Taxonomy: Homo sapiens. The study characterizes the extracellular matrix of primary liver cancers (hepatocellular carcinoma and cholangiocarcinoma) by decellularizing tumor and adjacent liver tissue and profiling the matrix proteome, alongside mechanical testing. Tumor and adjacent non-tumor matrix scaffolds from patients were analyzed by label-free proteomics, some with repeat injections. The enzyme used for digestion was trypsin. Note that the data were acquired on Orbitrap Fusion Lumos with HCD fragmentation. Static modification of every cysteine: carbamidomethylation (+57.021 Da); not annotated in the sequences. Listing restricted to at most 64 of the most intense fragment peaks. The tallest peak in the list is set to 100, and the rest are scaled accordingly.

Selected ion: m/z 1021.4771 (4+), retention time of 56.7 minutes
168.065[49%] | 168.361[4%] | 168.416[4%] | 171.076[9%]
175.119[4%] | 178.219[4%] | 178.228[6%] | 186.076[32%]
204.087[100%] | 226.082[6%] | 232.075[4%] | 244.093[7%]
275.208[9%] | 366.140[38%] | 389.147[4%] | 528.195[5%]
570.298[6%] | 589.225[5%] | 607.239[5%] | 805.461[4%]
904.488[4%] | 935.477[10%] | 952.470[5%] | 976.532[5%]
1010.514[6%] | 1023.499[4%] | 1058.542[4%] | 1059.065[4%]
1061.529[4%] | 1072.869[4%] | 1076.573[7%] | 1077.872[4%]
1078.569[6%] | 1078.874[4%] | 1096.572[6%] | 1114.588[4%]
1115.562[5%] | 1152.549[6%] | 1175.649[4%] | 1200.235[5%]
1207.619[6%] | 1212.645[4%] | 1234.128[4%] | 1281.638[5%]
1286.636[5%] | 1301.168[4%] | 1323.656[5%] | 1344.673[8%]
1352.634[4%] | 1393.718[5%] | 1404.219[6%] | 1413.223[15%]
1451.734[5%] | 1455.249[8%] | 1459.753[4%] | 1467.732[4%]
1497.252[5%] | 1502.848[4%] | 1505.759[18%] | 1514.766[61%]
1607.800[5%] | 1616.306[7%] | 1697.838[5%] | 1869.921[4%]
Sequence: ENYAELLEDAFLKN(+1257.45)VTAQICIDKK - 90%
PTMs: an N-glycan of composition HexNAc3Hex4 on N14
Monoisotopic mass: 4081.8811 Da
Error: -0.4 ppm
Explained intensity: 61%
Backbone bonds with an ion: 6 of 23
From protein: Collagen alpha-1(VI) chain (COL6A1, P12109)
Location: 791-814
Order taken from the database: E1-N2, Y3-E5, L6-N14, T16-A17, Q18-D22
Peak assignments: HexNAc-2H2O = 168.065 | HexNAc-H2O = 186.076 | HexNAc = 204.087 | b2-H2O = 226.082 | b2 = 244.093 | y2 = 275.208 | HexHexNAc = 366.140 | b3-H2O = 389.147 | Hex2HexNAc = 528.195 | b5-H2O = 589.225 | b5 = 607.239 | y7 = 904.488 | b17-H2O^2 = 952.470 | y9 = 1076.573 | Y2^3 = 1077.872 | y10 = 1175.649 | Y0^2 = 1413.223 | Y1^2 = 1514.766 | Y2^2 = 1616.306